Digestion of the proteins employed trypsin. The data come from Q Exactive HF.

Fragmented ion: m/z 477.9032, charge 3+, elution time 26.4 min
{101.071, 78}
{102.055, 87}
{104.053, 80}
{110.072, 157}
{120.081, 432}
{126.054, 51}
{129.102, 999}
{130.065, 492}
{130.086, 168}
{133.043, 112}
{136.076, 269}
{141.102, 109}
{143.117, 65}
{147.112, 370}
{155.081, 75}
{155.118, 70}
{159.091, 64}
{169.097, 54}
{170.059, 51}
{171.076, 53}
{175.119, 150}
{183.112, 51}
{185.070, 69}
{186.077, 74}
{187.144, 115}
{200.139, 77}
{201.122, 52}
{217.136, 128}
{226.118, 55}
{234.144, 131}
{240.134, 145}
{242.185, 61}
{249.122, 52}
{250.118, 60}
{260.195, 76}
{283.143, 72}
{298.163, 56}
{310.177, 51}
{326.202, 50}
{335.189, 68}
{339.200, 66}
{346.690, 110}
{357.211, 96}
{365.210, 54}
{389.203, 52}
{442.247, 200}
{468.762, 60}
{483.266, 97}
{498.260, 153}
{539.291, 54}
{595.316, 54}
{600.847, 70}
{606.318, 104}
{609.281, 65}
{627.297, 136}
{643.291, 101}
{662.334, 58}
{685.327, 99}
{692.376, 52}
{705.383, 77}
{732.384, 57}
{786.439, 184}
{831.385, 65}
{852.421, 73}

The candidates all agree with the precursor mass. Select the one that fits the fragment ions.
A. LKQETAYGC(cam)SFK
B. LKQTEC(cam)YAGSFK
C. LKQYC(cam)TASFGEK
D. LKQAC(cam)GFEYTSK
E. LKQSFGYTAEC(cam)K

Choice D (LKQAC(cam)GFEYTSK).

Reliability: near certain, 99%
Annotated peaks: 101.071: immonium Q | 102.055: immonium E | 120.081: immonium F | 129.102: y1-H2O | 130.086: y1-NH3 | 133.043: immonium C(cam) | 136.076: immonium Y | 147.112: y1 | 234.144: y2 | 242.185: b2 | 335.189: y3 | 498.260: y4 | 609.281: y5-H2O | 627.297: y5 | 643.291: b11²⁺ | 831.385: y7